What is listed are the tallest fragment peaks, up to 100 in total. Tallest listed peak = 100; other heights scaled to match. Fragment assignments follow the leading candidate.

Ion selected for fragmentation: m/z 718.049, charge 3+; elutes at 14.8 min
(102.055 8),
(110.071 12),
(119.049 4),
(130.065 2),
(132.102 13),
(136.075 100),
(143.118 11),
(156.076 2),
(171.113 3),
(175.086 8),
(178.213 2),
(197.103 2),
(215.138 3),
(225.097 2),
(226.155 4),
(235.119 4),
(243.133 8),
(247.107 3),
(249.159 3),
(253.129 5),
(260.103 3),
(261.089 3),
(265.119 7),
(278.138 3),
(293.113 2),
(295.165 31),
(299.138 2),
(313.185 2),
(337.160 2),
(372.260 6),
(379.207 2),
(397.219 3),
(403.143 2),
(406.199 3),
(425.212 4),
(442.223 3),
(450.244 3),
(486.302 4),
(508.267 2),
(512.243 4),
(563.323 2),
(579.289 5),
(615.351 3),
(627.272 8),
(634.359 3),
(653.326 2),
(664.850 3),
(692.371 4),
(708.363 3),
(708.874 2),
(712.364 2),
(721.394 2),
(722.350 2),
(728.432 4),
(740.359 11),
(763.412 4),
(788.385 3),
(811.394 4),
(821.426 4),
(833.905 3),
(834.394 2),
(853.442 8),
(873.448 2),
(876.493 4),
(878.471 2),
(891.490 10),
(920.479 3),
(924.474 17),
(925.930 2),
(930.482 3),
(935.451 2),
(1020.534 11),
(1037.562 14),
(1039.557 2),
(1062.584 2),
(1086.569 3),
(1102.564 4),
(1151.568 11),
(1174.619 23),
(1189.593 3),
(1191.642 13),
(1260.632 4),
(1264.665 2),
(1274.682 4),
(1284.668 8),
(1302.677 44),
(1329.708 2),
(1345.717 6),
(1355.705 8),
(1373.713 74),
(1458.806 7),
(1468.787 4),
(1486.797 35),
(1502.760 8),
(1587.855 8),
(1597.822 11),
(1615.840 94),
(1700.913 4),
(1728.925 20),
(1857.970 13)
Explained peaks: y1 (132.102), y2 (295.165), b4 (425.212), b5 (512.243), b6 (627.272), b7 (740.359), b8 (853.442), b9 (924.474), b10 (1037.562), b11 (1174.619), b12 (1302.677), b13 (1373.713), b14 (1486.797), b15 (1615.840), b16 (1728.925), b17 (1857.970), y3-H2O (406.199), b7-H2O (722.350), b12-H2O (1284.668), b13-H2O (1355.705), b14-H2O (1468.787), b15-H2O (1597.822), b17-H2O^2+ (920.479), a4 (397.219), a12 (1274.682), a13 (1345.717), a14 (1458.806), a15 (1587.855), precursor-NH3^3+ (712.364), internal-SH-CO (197.103), internal-LE-CO (215.138), internal-SH (225.097), internal-LE (243.133), internal-EY-CO (265.119), internal-EY (293.113), internal-QAL (313.185), internal-HQA (337.160), internal-LHQ (379.207), internal-ALHQ (450.244), imm(E) (102.055), imm(H) (110.071), imm(Y) (136.075)
Proposed peptide: ISSHSDLLALHQALELEYL (high, 99%)
Elemental formula: C97H154N24O31; Bond coverage: 15 of 18; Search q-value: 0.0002; Precursor neutral mass: 2151.125 Da; Order not fixed by the main ion series: I1-H4

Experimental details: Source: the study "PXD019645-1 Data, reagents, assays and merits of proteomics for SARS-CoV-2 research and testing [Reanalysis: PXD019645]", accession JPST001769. Cell line proteomes, likely fractionated for deep coverage and in part stable isotope labelled; LC-MS/MS on Orbitrap Fusion Lumos; reprocessed with MaxQuant. The digest was prepared with trypsin. What were the spectra measured on? Orbitrap Fusion Lumos.